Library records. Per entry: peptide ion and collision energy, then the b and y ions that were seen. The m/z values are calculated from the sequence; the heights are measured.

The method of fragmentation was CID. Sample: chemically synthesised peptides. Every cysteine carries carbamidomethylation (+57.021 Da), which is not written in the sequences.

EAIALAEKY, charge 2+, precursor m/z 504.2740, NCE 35
182.081|48% [y(1)]; 201.087|12% [b(2)]; 310.176|64% [y(2)]; 314.171|14% [b(3)];
385.208|19% [b(4)]; 404.234|24% [y(7) 2+]; 413.737|12% [b(8) 2+]; 439.219|71% [y(3)];
439.753|9% [y(8) 2+]; 510.256|100% [y(4)]; 569.329|10% [b(6)]; 623.340|69% [y(5)];
694.377|69% [y(6)]; 698.372|26% [b(7)]; 807.461|17% [y(7)]; 826.467|57% [b(8)]

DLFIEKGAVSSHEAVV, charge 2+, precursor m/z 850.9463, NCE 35
376.187|14% [b(3)]; 487.271|2% [b(9) 2+]; 489.271|7% [b(4)]; 554.293|3% [y(5)];
606.815|1% [y(12) 2+]; 618.313|9% [b(5)]; 641.325|3% [y(6)]; 642.833|5% [b(12) 2+];
663.357|3% [y(13) 2+]; 707.354|43% [b(13) 2+]; 728.357|19% [y(7)]; 736.891|5% [y(14) 2+];
742.873|72% [b(14) 2+]; 746.408|3% [b(6)]; 792.407|100% [b(15) 2+]; 793.433|9% [y(15) 2+];
803.430|3% [b(7)]; 827.426|7% [y(8)]; 874.467|5% [b(8)]; 898.463|2% [y(9)];
955.484|12% [y(10)]; 973.535|17% [b(9)]; 1060.567|4% [b(10)]; 1083.579|8% [y(11)];
1147.599|3% [b(11)]; 1212.622|7% [y(12)]; 1284.658|4% [b(12)]; 1325.706|2% [y(13)]

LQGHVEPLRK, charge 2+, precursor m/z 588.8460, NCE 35
242.150|11% [b(2)]; 299.171|6% [b(3)]; 303.214|6% [y(2)]; 381.201|1% [b(7) 2+];
416.298|1% [y(3)]; 436.230|32% [b(4)]; 437.743|5% [b(8) 2+]; 439.764|31% [y(7) 2+];
468.275|84% [y(8) 2+]; 513.351|100% [y(4)]; 515.793|41% [b(9) 2+]; 532.304|21% [y(9) 2+];
535.299|57% [b(5)]; 642.393|90% [y(5)]; 664.341|69% [b(6)]; 741.462|79% [y(6)];
761.394|1% [b(7)]; 874.478|8% [b(8)]; 878.521|16% [y(7)]; 935.542|64% [y(8)];
1030.579|6% [b(9)]

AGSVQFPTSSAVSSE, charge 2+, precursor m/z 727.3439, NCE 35
235.092|5% [y(2)]; 315.166|3% [b(4)]; 322.124|17% [y(3)]; 421.193|5% [y(4)];
443.225|15% [b(5)]; 492.230|4% [y(5)]; 579.262|9% [y(6)]; 590.293|58% [b(6)];
666.294|9% [y(7)]; 687.346|3% [b(7)]; 767.342|3% [y(8)]; 788.394|9% [b(8)];
864.395|100% [y(9)]; 875.426|9% [b(9)]; 962.458|6% [b(10)]; 1011.463|42% [y(10)];
1033.495|11% [b(11)]; 1132.563|59% [b(12)]; 1139.521|7% [y(11)]; 1219.595|12% [b(13)];
1306.627|4% [b(14)]

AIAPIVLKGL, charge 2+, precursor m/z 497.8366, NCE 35
185.128|25% [b(2)]; 189.123|4% [y(2)]; 256.166|31% [b(3)]; 317.218|14% [y(3)];
321.731|3% [y(6) 2+]; 353.218|2% [b(4)]; 370.257|86% [y(7) 2+]; 403.779|2% [b(8) 2+];
405.776|99% [y(8) 2+]; 430.302|10% [y(4)]; 432.289|4% [b(9) 2+]; 462.318|6% [y(9) 2+];
466.302|7% [b(5)]; 529.371|12% [y(5)]; 565.371|11% [b(6)]; 642.455|6% [y(6)];
678.455|15% [b(7)]; 739.508|100% [y(7)]; 806.550|9% [b(8)]; 810.545|46% [y(8)];
863.571|4% [b(9)]

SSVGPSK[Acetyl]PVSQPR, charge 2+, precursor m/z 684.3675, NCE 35
272.172|23% [y(2)]; 331.161|3% [b(4)]; 342.195|2% [y(6) 2+]; 391.706|2% [b(8) 2+];
400.230|10% [y(3)]; 427.248|4% [y(7) 2+]; 428.214|3% [b(5)]; 484.756|13% [b(10) 2+];
487.262|30% [y(4)]; 515.246|2% [b(6)]; 519.291|53% [y(9) 2+]; 547.801|100% [y(10) 2+];
548.785|3% [b(11) 2+]; 586.331|4% [y(5)]; 597.312|57% [b(12) 2+]; 640.852|6% [y(12) 2+];
853.489|9% [y(7)]; 881.473|12% [b(9)]; 940.521|5% [y(8)]; 968.505|9% [b(10)];
1037.574|21% [y(9)]; 1094.595|17% [y(10)]; 1096.563|20% [b(11)]; 1193.664|2% [y(11)]

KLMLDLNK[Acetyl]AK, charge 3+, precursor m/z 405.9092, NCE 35
147.113|10% [y(1)]; 187.117|2% [b(3) 2+]; 194.631|5% [y(3) 2+]; 218.150|37% [y(2)];
242.186|5% [b(2)]; 251.653|13% [y(4) 2+]; 301.173|21% [b(5) 2+]; 308.195|41% [y(5) 2+];
357.715|28% [b(6) 2+]; 365.708|14% [y(6) 2+]; 373.227|32% [b(3)]; 388.255|67% [y(3)];
414.736|5% [b(7) 2+]; 422.250|5% [y(7) 2+]; 486.311|25% [b(4)]; 487.771|24% [y(8) 2+];
499.789|55% [b(8) 2+]; 502.298|100% [y(4)]; 535.307|20% [b(9) 2+]; 544.313|2% [y(9) 2+];
601.338|93% [b(5)]; 615.382|17% [y(5)]; 714.422|13% [b(6)]; 730.409|2% [y(6)];
828.465|2% [b(7)]